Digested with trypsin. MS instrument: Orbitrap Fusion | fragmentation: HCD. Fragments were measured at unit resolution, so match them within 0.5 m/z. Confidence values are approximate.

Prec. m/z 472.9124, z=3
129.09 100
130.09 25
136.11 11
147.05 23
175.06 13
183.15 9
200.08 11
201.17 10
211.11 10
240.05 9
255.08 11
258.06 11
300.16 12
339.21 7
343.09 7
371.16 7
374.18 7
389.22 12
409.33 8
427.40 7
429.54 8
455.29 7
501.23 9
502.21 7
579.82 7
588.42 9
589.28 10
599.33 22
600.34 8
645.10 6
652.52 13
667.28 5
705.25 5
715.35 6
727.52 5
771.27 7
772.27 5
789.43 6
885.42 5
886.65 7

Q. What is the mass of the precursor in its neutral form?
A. 1415.715 Da. Working: subtract the proton mass 1.00728 from the m/z, then multiply by 3.

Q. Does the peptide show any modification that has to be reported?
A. No, there is none to report.

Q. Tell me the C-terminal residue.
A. R, that is, arginine.

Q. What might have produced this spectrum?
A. {"QEDPERKYPVR": "fairly confident"}

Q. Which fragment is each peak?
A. 136.11 imm. Y, 175.06 y(1)+, 240.05 b(2)-H2O+, 258.06 b(2)+, 300.16 b(5)++, 371.16 y(3)+, 599.33 b(5)+, 600.34 b(5)+ isotope

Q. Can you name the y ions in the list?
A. y1 and y3.

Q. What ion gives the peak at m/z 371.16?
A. The ion y(3)+ gives the peak at m/z 371.16; it corresponds to the last 3 residues (PVR), charge 1+.